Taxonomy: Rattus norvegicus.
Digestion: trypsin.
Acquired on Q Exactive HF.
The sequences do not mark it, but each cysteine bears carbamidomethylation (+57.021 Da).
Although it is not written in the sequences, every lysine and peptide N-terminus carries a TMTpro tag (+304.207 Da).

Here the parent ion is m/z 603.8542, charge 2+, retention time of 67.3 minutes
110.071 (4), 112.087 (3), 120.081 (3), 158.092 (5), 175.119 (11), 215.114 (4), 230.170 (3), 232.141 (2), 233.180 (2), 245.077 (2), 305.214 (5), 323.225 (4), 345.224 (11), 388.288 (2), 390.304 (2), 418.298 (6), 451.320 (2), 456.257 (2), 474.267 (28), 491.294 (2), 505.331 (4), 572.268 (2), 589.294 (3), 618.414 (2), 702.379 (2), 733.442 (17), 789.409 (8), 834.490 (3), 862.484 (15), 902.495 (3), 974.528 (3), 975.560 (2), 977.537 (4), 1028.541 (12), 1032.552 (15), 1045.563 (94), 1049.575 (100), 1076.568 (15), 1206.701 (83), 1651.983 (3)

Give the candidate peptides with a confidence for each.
{"LSLDELGR": 0.99}

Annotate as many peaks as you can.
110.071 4 none
112.087 3 Imm-R-NH3
120.081 3 none
158.092 5 y1-NH3
175.119 11 y1
215.114 4 y2-NH3
230.170 3 none
232.141 2 y2
233.180 2 none
245.077 2 none
305.214 5 whole tag
323.225 4 none
345.224 11 y3
388.288 2 none
390.304 2 a1
418.298 6 b1
451.320 2 none
456.257 2 y4-H2O
474.267 28 y4
491.294 2 none
505.331 4 b2
572.268 2 y5-NH3
589.294 3 y5
618.414 2 b3
702.379 2 y6
733.442 17 b4
789.409 8 y7
834.490 3 a5
862.484 15 b5
902.495 3 none
974.528 3 none
975.560 2 b6
977.537 4 none
1028.541 12 none
1032.552 15 none
1045.563 94 none
1049.575 100 none
1076.568 15 none
1206.701 83 precursor
1651.983 3 none

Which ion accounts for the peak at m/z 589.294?
That's y5 at m/z 589.294, in other words the last 5 residues (DELGR), charge 1+.